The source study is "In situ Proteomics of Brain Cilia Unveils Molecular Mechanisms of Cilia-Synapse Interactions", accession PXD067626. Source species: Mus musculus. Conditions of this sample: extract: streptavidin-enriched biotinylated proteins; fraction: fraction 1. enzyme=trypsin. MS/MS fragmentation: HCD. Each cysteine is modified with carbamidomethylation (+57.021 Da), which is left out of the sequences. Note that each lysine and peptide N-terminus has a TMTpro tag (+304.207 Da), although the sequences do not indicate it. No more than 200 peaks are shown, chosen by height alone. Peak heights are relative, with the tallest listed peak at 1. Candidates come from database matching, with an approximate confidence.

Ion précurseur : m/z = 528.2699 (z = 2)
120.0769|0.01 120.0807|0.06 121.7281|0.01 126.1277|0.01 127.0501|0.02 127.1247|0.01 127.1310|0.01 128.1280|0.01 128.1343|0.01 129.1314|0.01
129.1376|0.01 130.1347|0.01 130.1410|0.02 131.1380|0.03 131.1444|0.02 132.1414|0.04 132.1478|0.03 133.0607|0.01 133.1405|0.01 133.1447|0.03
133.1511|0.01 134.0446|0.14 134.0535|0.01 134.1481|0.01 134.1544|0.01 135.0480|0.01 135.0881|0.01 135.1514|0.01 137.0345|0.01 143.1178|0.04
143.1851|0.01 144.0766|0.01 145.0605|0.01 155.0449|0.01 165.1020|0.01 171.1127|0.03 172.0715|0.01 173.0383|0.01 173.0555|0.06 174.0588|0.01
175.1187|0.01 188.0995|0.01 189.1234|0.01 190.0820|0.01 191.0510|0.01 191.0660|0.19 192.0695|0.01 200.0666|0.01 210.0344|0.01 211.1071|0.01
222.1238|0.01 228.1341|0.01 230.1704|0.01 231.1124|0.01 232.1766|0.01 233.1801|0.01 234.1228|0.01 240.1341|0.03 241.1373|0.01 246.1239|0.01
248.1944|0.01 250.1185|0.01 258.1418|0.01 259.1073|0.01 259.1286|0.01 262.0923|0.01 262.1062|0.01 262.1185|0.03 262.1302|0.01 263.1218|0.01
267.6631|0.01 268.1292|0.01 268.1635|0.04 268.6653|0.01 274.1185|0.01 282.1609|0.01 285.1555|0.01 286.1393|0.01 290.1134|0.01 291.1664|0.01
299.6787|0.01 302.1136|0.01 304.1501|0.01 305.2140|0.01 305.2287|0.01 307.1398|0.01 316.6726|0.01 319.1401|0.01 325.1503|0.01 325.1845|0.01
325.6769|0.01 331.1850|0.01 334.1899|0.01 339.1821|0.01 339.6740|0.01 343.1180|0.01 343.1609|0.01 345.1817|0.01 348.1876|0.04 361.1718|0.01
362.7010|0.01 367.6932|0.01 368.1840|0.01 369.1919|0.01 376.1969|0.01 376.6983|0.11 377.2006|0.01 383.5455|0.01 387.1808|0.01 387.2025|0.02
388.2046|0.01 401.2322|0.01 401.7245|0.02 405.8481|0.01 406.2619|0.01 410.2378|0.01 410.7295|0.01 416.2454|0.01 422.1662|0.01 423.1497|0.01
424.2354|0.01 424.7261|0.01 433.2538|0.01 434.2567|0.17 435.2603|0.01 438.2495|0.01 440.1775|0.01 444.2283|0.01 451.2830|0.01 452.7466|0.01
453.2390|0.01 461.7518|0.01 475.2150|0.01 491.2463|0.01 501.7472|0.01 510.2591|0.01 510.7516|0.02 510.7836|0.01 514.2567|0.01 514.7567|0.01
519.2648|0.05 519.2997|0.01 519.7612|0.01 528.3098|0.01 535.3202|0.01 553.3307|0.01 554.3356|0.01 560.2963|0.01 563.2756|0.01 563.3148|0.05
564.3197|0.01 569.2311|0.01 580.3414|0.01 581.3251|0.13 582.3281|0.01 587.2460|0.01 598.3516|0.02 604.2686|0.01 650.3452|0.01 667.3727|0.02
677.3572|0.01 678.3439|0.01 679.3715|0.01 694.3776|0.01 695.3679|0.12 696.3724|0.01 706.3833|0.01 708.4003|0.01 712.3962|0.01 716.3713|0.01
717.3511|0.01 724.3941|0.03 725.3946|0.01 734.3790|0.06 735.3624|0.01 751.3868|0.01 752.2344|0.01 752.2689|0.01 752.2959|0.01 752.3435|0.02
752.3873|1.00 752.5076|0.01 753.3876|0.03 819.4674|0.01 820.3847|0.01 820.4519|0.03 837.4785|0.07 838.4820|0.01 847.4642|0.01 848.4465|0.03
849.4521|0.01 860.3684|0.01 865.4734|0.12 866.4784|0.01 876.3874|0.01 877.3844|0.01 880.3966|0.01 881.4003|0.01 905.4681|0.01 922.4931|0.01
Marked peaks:
y2	191.0660
y3	304.1501
y4	361.1718
y5	475.2150
b1	434.2567
b2	581.3251
b3	695.3679
b4	752.3873
b5	865.4734
b6	922.4931
y2-18	173.0555
y3-18	286.1393
y4-18	343.1609
y6-18	604.2686
b2-18	563.3148
b3-18	677.3572
b3-17	678.3439
b4-18	734.3790
b4-17	735.3624
b5-18	847.4642
b5-17	848.4465
b6-17	905.4681
a1	406.2619
a2	553.3307
a3	667.3727
a4	724.3941
a5	837.4785
parent-18(2+)	519.2648
GL-28 internal	143.1178
NG-28 internal	144.0766
GL internal	171.1127
NG internal	172.0715
GLG internal	228.1341
FN-28 internal	234.1228
FN internal	262.1185
NGL internal	285.1555
FNG internal	319.1401
immonium F	120.0807
tag ion	305.2140
tag reporter	126.1277
tag reporter	127.1247
tag reporter	127.1310
tag reporter	128.1280
tag reporter	128.1343
tag reporter	129.1314
tag reporter	129.1376
tag reporter	130.1347
tag reporter	130.1410
tag reporter	131.1380
tag reporter	131.1444
tag reporter	132.1414
tag reporter	132.1478
tag reporter	133.1405
tag reporter	133.1447
tag reporter	133.1511
tag reporter	134.1481
tag reporter	134.1544
tag reporter	135.1514
y2-18 13C	174.0588
y2 13C	192.0695
FN internal 13C	263.1218
b1 13C	435.2603
a2 13C	554.3356
b2-18 13C	564.3197
b2 13C	582.3281
b3 13C	696.3724
a4 13C	725.3946
b4 13C	753.3876
a5 13C	838.4820
b5-17 13C	849.4521
b5 13C	866.4784
Proposed sequence: EFNGLGD, confident, 98%
Modified residues: only the fixed ones; Mass error: -0.3 ppm; Intensity explained: 77%; Cleavages seen: 6 of 6; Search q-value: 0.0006; Source protein: ADP/ATP translocase 1 (Slc25a4, P48962); Species: Mus musculus; Specificity: one end was not made by the enzyme